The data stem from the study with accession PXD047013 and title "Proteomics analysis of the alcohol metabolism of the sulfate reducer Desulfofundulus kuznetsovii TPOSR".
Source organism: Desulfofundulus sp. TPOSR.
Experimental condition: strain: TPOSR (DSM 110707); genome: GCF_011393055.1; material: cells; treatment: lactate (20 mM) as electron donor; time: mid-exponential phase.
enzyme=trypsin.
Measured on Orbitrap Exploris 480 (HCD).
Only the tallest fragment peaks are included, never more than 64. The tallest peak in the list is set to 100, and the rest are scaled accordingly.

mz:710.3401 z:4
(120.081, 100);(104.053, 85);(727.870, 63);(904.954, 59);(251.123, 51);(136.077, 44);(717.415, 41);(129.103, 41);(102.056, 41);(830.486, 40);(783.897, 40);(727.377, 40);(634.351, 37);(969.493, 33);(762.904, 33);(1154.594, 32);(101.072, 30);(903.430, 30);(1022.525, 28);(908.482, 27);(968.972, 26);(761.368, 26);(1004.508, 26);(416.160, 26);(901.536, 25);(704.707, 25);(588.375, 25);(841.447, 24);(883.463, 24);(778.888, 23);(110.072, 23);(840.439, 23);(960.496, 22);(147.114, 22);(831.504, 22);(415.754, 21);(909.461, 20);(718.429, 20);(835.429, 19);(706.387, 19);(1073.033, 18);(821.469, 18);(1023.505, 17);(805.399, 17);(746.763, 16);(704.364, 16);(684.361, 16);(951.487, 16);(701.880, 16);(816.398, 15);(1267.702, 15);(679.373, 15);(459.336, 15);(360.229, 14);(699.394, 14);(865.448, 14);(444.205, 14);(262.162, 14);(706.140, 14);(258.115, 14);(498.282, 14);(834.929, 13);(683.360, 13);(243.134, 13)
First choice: MFDYHVTESGFAADIGFEKFWNVK
Est. probability: 0.90
Other possibilities: none
Modifications: none | Formula: C134H184N30O37S | Backbone bonds with an ion: 10 of 23 | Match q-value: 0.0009 | Protein match: Formate--tetrahydrofolate ligase (fhs, A0A1M6DXT7) | Location: 312-335 | Order not fixed by the main ion series: M1-Y4, T7-F11, A13-D14, G16-E18, K19-W21, N22-V23
Identified fragments: 102.056 Imm-E, 104.053 Imm-M, 110.072 Imm-H, 120.081 Imm-F, 129.103 y1-H2O, 136.077 Imm-Y, 147.114 y1, 251.123 a2, 360.229 y3, 416.160 int(DYH), 634.351 y10++, 727.377 y12++, 761.368 y20+++, 762.904 y13++, 821.469 y6, 1023.505 y18++, 1073.033 y19++, 1154.594 y9, 1267.702 y10